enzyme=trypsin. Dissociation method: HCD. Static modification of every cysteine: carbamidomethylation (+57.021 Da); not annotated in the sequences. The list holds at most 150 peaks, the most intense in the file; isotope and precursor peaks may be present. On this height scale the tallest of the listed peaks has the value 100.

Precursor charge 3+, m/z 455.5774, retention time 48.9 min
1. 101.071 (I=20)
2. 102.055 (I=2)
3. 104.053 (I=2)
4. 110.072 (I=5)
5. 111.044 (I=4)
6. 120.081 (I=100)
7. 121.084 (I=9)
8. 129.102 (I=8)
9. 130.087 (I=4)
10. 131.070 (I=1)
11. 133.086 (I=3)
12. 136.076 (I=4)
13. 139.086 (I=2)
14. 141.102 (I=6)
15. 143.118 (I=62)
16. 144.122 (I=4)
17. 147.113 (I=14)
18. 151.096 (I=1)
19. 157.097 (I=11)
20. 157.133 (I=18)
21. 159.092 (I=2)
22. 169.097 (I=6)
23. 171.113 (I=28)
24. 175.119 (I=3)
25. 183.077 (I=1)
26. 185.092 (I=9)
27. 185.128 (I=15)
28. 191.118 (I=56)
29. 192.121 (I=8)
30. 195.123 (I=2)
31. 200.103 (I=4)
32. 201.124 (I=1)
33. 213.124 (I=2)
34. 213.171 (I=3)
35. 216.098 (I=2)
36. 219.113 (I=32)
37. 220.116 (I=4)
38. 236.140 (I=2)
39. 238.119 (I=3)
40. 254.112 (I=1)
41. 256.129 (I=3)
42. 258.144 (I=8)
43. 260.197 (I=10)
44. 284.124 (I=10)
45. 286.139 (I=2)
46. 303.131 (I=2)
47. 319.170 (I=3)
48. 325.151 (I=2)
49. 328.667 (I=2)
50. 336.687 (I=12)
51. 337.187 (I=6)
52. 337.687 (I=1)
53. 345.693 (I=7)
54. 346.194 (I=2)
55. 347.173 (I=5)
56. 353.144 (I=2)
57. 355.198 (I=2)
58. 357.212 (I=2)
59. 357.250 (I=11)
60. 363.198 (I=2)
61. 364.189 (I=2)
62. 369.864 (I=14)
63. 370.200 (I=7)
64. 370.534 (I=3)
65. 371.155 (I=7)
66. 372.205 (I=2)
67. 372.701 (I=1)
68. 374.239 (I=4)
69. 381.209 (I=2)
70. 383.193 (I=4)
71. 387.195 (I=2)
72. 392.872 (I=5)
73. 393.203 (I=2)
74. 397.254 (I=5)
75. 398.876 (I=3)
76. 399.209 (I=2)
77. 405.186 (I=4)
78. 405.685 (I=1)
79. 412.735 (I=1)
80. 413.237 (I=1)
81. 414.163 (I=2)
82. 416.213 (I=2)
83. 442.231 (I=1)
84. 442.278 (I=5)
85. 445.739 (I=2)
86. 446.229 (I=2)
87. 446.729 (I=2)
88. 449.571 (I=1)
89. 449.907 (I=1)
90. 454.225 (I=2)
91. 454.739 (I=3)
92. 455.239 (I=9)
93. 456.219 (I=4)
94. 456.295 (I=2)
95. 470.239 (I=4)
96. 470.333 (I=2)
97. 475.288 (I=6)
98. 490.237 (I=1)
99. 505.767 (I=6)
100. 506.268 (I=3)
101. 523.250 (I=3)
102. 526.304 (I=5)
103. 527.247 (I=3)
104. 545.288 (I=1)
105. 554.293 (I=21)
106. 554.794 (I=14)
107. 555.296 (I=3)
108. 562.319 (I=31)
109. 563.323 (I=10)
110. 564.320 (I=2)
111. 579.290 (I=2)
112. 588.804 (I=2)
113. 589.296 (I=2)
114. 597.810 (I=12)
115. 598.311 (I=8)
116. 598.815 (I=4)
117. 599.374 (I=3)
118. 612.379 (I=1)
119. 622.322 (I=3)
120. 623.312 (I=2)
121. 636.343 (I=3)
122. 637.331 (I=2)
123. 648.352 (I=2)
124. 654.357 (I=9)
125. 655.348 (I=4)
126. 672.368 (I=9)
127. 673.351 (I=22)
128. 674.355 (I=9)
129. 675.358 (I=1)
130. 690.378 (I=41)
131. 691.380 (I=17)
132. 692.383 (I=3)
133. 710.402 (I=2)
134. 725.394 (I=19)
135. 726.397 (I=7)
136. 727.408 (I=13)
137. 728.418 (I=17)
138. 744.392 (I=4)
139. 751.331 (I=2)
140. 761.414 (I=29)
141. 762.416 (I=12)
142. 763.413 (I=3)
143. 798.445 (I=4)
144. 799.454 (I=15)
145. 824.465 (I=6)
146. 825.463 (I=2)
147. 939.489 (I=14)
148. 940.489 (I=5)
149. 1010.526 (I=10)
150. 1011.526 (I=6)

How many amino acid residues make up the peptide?
Length: 13 residues.

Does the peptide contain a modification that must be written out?
The answer is no.

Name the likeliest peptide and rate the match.
GLSPADVAQEHLK
Confidence: 0.99

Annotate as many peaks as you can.
143.118: a2
171.113: b2
554.293: y10^2
101.071: Q immonium
725.394: y6
554.794: y10^2 isotope
147.113: y1
369.864: y10^3
939.489: y8
597.810: y11^2
260.197: y2
1010.526: y9
284.124: internal PAD
654.357: y5
129.102: y1-H2O
598.311: y11^2 isotope
258.144: b3
371.155: internal SPAD
370.200: y10^3 isotope
726.397: y6 isotope
824.465: y7
505.767: y9^2
1011.526: y9 isotope
940.489: y8 isotope
526.304: y4
397.254: y3
110.072: H immonium
130.087: y1-NH3
598.815: y11^2 2nd isotope
144.122: a2 isotope
383.193: internal PADV
523.250: b6-H2O
256.129: internal SPA
506.268: y9^2 isotope
238.119: internal SPA-H2O
555.296: y10^2 2nd isotope
398.876: y11^3
319.170: y5-NH3^2
622.322: b7-H2O
370.534: y10^3 2nd isotope
636.343: y5-H2O
363.198: y6^2
637.331: y5-NH3
825.463: y7 isotope
286.139: internal ADV
399.209: y11^3 isotope
102.055: E immonium
588.804: y11-H2O^2
355.198: b4
589.296: y11-NH3^2
545.288: y10-H2O^2
412.735: y7^2
449.571: precursor-H2O^3
413.237: y7^2 isotope
449.907: precursor-H2O^3 isotope